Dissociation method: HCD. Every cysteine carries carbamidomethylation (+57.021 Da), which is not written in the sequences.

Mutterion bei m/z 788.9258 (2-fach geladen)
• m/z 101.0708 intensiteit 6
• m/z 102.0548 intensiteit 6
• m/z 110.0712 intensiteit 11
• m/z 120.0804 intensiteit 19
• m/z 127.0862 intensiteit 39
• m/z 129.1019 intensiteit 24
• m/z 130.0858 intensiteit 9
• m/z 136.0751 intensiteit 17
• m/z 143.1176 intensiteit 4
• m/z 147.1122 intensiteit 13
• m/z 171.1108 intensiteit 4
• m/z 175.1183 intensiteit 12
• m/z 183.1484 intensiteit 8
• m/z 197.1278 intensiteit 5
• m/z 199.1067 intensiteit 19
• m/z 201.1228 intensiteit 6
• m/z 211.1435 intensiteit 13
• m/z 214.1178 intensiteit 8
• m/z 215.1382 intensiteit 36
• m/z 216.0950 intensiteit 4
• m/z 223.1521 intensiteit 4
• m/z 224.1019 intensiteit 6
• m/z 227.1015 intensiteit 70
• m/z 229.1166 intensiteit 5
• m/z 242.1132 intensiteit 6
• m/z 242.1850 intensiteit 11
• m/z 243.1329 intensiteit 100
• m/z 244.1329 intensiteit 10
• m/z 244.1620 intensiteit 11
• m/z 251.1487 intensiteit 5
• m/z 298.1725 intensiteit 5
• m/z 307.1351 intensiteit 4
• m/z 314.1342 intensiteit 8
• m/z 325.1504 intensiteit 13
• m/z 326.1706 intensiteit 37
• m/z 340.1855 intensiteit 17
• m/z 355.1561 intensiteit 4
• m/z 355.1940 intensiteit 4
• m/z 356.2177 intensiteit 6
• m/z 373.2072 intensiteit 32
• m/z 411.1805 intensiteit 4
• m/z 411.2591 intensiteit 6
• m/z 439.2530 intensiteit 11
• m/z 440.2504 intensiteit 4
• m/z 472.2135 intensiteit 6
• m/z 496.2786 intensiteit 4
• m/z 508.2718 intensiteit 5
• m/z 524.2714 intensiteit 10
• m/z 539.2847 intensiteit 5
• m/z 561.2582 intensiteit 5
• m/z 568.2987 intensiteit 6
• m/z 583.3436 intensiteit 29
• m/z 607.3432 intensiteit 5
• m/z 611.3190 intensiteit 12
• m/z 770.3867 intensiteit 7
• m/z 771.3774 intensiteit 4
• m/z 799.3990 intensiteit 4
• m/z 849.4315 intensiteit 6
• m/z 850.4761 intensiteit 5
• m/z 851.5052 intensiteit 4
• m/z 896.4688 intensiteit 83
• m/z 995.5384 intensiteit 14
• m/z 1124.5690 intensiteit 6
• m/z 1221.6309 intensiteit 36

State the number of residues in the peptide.
14 residues.

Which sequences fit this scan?
1) IELPEVPSEPLPEK, probability 99%

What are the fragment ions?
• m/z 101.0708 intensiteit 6 [?]
• m/z 102.0548 intensiteit 6 [imm(E)]
• m/z 110.0712 intensiteit 11 [?]
• m/z 120.0804 intensiteit 19 [?]
• m/z 127.0862 intensiteit 39 [?]
• m/z 129.1019 intensiteit 24 [y(1)-H2O]
• m/z 130.0858 intensiteit 9 [y(1)-NH3]
• m/z 136.0751 intensiteit 17 [?]
• m/z 143.1176 intensiteit 4 [?]
• m/z 147.1122 intensiteit 13 [y(1)]
• m/z 171.1108 intensiteit 4 [?]
• m/z 175.1183 intensiteit 12 [?]
• m/z 183.1484 intensiteit 8 [internal LP-CO]
• m/z 197.1278 intensiteit 5 [internal VP]
• m/z 199.1067 intensiteit 19 [internal PE-CO]
• m/z 201.1228 intensiteit 6 [internal EV-CO]
• m/z 211.1435 intensiteit 13 [internal LP]
• m/z 214.1178 intensiteit 8 [?]
• m/z 215.1382 intensiteit 36 [a(2)]
• m/z 216.0950 intensiteit 4 [?]
• m/z 223.1521 intensiteit 4 [?]
• m/z 224.1019 intensiteit 6 [?]
• m/z 227.1015 intensiteit 70 [internal PE]
• m/z 229.1166 intensiteit 5 [internal EV]
• m/z 242.1132 intensiteit 6 [?]
• m/z 242.1850 intensiteit 11 [?]
• m/z 243.1329 intensiteit 100 [b(2)]
• m/z 244.1329 intensiteit 10 [?]
• m/z 244.1620 intensiteit 11 [?]
• m/z 251.1487 intensiteit 5 [?]
• m/z 298.1725 intensiteit 5 [?]
• m/z 307.1351 intensiteit 4 [?]
• m/z 314.1342 intensiteit 8 [internal PSE]
• m/z 325.1504 intensiteit 13 [?]
• m/z 326.1706 intensiteit 37 [internal PEV]
• m/z 340.1855 intensiteit 17 [internal ELP]
• m/z 355.1561 intensiteit 4 [?]
• m/z 355.1940 intensiteit 4 [y(3)-H2O]
• m/z 356.2177 intensiteit 6 [b(3)]
• m/z 373.2072 intensiteit 32 [y(3)]
• m/z 411.1805 intensiteit 4 [?]
• m/z 411.2591 intensiteit 6 [?]
• m/z 439.2530 intensiteit 11 [internal LPEV]
• m/z 440.2504 intensiteit 4 [?]
• m/z 472.2135 intensiteit 6 [?]
• m/z 496.2786 intensiteit 4 [?]
• m/z 508.2718 intensiteit 5 [?]
• m/z 524.2714 intensiteit 10 [internal PSEPL]
• m/z 539.2847 intensiteit 5 [?]
• m/z 561.2582 intensiteit 5 [?]
• m/z 568.2987 intensiteit 6 [?]
• m/z 583.3436 intensiteit 29 [y(5)]
• m/z 607.3432 intensiteit 5 [?]
• m/z 611.3190 intensiteit 12 [y(11)(2+)]
• m/z 770.3867 intensiteit 7 [?]
• m/z 771.3774 intensiteit 4 [?]
• m/z 799.3990 intensiteit 4 [?]
• m/z 849.4315 intensiteit 6 [?]
• m/z 850.4761 intensiteit 5 [?]
• m/z 851.5052 intensiteit 4 [?]
• m/z 896.4688 intensiteit 83 [y(8)]
• m/z 995.5384 intensiteit 14 [y(9)]
• m/z 1124.5690 intensiteit 6 [y(10)]
• m/z 1221.6309 intensiteit 36 [y(11)]

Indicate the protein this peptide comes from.
Charged multivesicular body protein 6 (CHMP6, Q96FZ7), residues 168 to 181.